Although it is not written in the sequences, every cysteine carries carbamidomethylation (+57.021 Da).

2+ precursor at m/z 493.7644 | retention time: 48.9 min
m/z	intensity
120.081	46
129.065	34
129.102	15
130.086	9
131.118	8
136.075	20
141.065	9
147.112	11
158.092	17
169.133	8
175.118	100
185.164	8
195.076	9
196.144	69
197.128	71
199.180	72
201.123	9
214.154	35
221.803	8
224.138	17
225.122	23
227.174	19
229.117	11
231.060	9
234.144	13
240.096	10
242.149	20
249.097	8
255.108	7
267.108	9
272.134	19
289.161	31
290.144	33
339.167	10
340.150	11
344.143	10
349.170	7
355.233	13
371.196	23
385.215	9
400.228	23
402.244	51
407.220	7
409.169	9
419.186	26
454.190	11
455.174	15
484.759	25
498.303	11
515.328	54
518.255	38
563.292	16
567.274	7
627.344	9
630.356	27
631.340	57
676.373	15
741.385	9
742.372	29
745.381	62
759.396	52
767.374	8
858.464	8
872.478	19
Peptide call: QLDDLLNR
Reliability: confident
Runners-up: none close
Theoretical neutral mass: 985.5193 Da | Error: -5.1 ppm | Protein match: Valine--tRNA ligase, mitochondrial (Vars2, Q3U2A8) | Stretches of unproven order: none
What each peak is:
175.118	y1
745.381	y6
515.328	y4
402.244	y3
214.154	a2
289.161	y2
630.356	y5
484.759	parent-H2O²⁺
225.122	b2-NH3
242.149	b2
272.134	y2-NH3
224.138	b2-H2O
158.092	y1-NH3
455.174	b4-NH3
498.303	y4-NH3
454.190	b4-H2O
340.150	b3-NH3
344.143	LDD internal
339.167	b3-H2O
385.215	y3-NH3
858.464	y7
567.274	b5-H2O
Likely co-fragmented peptide: LLQLVEDR (2+), giving b2 227.174, y2 290.144, b3 355.233, y3 419.186, y4 518.255, y5 631.340, y6 759.396, y7 872.478

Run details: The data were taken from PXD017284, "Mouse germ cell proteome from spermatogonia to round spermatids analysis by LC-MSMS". Material from Mus musculus was analysed. Digestion was done with trypsin. Tandem mass spectra were obtained on Q Exactive HF by means of HCD fragmentation.